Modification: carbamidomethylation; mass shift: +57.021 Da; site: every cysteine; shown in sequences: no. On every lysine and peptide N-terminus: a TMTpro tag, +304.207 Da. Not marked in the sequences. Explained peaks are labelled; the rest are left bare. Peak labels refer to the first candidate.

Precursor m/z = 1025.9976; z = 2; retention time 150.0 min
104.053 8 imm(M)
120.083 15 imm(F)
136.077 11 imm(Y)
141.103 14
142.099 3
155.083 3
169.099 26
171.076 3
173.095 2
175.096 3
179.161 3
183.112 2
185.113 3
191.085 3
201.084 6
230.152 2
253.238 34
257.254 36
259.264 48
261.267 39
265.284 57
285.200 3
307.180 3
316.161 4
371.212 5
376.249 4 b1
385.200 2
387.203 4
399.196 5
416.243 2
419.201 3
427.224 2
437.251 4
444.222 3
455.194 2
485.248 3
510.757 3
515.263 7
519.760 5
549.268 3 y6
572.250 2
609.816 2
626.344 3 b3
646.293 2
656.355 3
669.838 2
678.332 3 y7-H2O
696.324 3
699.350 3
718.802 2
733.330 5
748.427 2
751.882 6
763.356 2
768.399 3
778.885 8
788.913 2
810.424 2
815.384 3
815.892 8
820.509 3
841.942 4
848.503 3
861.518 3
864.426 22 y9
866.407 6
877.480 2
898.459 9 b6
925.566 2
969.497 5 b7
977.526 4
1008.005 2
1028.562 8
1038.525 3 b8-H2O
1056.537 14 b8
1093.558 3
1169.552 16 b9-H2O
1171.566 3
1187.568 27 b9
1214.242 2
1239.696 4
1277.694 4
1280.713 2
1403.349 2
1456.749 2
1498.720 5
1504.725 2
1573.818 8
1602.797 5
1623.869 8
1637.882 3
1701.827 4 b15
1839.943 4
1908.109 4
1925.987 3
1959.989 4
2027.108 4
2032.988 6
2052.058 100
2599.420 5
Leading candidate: ASYGQSASMPAFAGAMSL (fairly high)
Calculated monoisotopic mass: 2049.9824 Da | Mass error: -0.9 ppm | Bond coverage: 8 of 17 | Observed mass: 2049.981 Da

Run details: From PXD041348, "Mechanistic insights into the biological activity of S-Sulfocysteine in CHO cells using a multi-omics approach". The sample derives from Cricetulus griseus. The sample: run type: fraction series; strain: CHO-K1 GS; material: cells; extract: tryptic peptides, high pH reversed-phase fraction; fraction: fraction 3. The enzyme used for digestion was trypsin. The measurements were made on timsTOF Pro.